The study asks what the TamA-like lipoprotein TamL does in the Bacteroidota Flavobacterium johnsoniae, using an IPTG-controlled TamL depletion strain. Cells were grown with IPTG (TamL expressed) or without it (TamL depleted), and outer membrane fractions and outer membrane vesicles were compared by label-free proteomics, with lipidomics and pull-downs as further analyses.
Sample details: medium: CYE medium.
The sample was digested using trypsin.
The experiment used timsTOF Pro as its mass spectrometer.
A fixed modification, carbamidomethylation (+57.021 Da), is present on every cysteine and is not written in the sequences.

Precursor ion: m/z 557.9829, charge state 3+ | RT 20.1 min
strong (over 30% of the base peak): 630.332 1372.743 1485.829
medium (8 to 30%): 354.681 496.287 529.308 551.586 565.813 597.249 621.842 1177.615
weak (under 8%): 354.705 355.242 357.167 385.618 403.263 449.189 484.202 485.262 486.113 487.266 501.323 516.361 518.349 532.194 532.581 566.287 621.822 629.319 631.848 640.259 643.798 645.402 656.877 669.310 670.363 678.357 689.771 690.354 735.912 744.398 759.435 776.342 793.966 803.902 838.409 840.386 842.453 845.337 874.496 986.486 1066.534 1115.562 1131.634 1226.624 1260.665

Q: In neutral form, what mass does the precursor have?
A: The expression (m/z − 1.00728) × 3 evaluates to 1670.927 Da.

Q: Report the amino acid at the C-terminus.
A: Lysine, written K.

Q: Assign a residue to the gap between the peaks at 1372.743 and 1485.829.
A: Taking the difference yields 113.086, in agreement with leucine or isoleucine (L/I), residue mass 113.084.

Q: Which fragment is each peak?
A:
403.263: y3+ +QKK
759.435: y6+ +NEI
565.813: y9++ +EKN
630.332: y10++ +E
1372.743: y11+ +L
1485.829: y12+ +L
621.822: y10-NH3++
678.357: y11-NH3++
690.354: b12-H2O++
485.262: internal LLEE

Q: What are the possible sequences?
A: SVLLEEKNNEIQKK - 0.99

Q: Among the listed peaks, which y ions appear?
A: y3, y6, y9, y10, y11 and y12.